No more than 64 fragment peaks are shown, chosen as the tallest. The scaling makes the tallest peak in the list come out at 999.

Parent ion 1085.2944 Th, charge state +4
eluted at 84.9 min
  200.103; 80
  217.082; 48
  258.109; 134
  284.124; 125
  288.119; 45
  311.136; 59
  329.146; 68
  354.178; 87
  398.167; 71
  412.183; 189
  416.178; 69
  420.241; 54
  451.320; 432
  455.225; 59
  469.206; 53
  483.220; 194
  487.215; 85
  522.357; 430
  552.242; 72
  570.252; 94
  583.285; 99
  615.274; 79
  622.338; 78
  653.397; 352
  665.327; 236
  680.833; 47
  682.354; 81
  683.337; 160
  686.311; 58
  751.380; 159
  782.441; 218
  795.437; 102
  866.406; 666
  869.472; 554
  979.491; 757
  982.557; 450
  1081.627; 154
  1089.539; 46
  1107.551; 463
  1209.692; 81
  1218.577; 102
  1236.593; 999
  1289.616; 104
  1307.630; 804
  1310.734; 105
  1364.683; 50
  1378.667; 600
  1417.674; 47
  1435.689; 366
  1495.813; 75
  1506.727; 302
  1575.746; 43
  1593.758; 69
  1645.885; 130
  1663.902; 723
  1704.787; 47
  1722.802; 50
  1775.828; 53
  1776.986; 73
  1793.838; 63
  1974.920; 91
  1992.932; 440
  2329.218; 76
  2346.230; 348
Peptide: (+304.21)-DTTEDLQEAAGASEAQAPGEQASLPAGQTQVLSEMAK(+304.21)
Match confidence: very strong
PTMs: a TMTpro tag on the N-terminus and a TMTpro tag on K37
Theoretical neutral mass: 4337.1466 Da
Precursor mass error: +0.4 ppm
Share of listed intensity explained: 92%
Precursor neutral mass: 4337.148 Da
Residues the ladder does not order: Q16-A17, P18-S23, P25-A26, G27-Q28
Fragment annotation: 200.103 = internal-AQ, 217.082 = internal-SE, 258.109 = internal-QE, 284.124 = internal-PGE, 288.119 = internal-ASE, 311.136 = internal-QEA-H2O, 329.146 = internal-QEA, 354.178 = internal-QAPG, 412.183 = internal-PGEQ, 416.178 = internal-SEAQ, 420.241 = b1+, 451.320 = y1+, 455.225 = internal-PAGQT, 483.220 = internal-PGEQA, 522.357 = y2+, 570.252 = internal-PGEQAS, 583.285 = internal-PAGQTQ, 622.338 = b3+, 653.397 = y3+, 751.380 = b4+, 782.441 = y4+, 866.406 = b5+, 869.472 = y5+, 979.491 = b6+, 982.557 = y6+, 1081.627 = y7+, 1089.539 = b7-H2O+, 1107.551 = b7+, 1209.692 = y8+, 1218.577 = b8-H2O+, 1236.593 = b8+, 1289.616 = b9-H2O+, 1307.630 = b9+, 1310.734 = y9+, 1364.683 = y24-NH3++, 1378.667 = b10+, 1417.674 = b11-H2O+, 1435.689 = b11+, 1495.813 = y11+, 1506.727 = b12+, 1575.746 = b13-H2O+, 1593.758 = b13+, 1645.885 = y13-H2O+, 1663.902 = y13+, 1704.787 = b14-H2O+, 1722.802 = b14+, 1775.828 = b15-H2O+, 1776.986 = y14+, 1793.838 = b15+, 1974.920 = b17-H2O+, 1992.932 = b17+, 2329.218 = y20-NH3+, 2346.230 = y20+

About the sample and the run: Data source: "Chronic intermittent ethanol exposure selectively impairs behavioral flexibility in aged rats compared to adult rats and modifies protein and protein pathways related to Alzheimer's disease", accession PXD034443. Sample organism: Rattus norvegicus. For digestion, trypsin was used. Instrument: Q Exactive HF.